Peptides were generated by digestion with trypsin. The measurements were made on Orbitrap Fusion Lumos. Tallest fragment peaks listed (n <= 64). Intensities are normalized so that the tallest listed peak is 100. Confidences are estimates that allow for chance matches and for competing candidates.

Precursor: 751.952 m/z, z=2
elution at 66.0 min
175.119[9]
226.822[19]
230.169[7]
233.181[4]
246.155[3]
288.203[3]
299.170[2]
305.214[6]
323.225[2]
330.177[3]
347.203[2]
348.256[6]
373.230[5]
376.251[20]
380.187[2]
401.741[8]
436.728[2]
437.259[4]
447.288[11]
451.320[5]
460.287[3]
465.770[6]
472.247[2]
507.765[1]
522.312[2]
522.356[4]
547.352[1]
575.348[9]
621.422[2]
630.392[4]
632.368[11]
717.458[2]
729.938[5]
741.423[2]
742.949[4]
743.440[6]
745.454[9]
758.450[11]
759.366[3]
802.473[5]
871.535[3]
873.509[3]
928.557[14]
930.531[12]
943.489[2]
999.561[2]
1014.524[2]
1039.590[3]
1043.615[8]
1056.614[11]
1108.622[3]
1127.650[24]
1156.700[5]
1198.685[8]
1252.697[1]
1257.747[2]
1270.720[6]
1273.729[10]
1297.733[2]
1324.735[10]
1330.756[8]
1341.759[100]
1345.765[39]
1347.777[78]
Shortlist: {"(tmtpro)-AAQGIGAGLLTAR": "99%"}
Modified residues: a TMTpro tag on the N-terminus; Bond coverage: 12 of 12; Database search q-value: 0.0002; Observed mass: 1501.889 Da; Residues whose order the peaks leave open: none
Assigned peaks:
- y(1), 175.12
- y(2), 246.16
- int QGI, 299.17
- intact tag, 305.21
- y(3)-NH3, 330.18
- y(3), 347.20
- a(1), 348.26
- b(1), 376.25
- b(2), 447.29
- y(4), 460.29
- a(3), 547.35
- b(3), 575.35
- y(6), 630.39
- b(4), 632.37
- a(5), 717.46
- y(8)-NH3, 741.42
- precursor-H2O^2+, 742.95
- precursor-NH3^2+, 743.44
- b(5), 745.45
- y(8), 758.45
- b(6), 802.47
- y(9), 871.54
- b(7), 873.51
- y(10), 928.56
- b(8), 930.53
- y(11)-NH3, 1039.59
- b(9), 1043.62
- y(11), 1056.61
- y(12), 1127.65
- b(10), 1156.70
- b(11), 1257.75